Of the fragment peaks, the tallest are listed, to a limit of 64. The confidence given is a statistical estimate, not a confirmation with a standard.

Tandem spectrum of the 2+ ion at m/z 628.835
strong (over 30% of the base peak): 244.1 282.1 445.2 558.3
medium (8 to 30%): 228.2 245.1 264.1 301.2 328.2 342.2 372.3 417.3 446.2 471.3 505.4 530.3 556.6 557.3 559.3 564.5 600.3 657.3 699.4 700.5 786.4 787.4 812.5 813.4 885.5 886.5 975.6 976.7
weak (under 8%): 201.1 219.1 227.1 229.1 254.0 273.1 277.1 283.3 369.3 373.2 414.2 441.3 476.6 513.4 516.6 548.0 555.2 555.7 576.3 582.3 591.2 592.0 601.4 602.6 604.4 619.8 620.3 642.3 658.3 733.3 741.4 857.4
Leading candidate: SGHYIVEVKPQ, high, 99%
Molecular formula: C57H89N15O17; Share of listed intensity explained: 68%; Bonds covered: 7 of 10; Source protein: Probable alpha,alpha-trehalose-phosphate synthase [UDP-forming] 7 (TPS7, Q9LMI0); Observed mass: 1255.655 Da; Termini: one end was not made by the enzyme; Order taken from the database: S1-H3, P10-Q11
Peak labels: 244.1 [y(2)], 282.1 [b(3)], 445.2 [b(4)], 558.3 [b(5)], 699.4 [y(6)], 786.4 [b(7)], 975.6 [y(8)], 812.5 [y(7)], 372.3 [y(3)], 885.5 [b(8)], 657.3 [b(6)], 813.4 [y(7) 13C], 559.3 [b(5) 13C], 471.3 [y(4)], 787.4 [b(7) 13C], 446.2 [b(4) 13C], 600.3 [y(5)], 264.1 [b(3)-18], 886.5 [b(8) 13C], 976.7 [y(8) 13C], 700.5 [y(6) 13C], 301.2 [y(5)^2], 530.3 [a(5)], 658.3 [b(6) 13C], 601.4 [y(5) 13C], 227.1 [y(2)-17], 582.3 [y(5)-18], 373.2 [y(3) 13C]

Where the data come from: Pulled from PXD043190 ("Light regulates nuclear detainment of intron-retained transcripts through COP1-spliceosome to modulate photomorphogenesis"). Sample origin: Arabidopsis thaliana. Sample conditions: genotype: DCS5 overexpression (YFP tag); treatment: immunoprecipitation bait DCS5 (YFP tag). The enzyme used for digestion was trypsin. For these measurements the instrument was Orbitrap Fusion and fragmentation was done by HCD. MS2 resolution: low (0.5 m/z tolerance).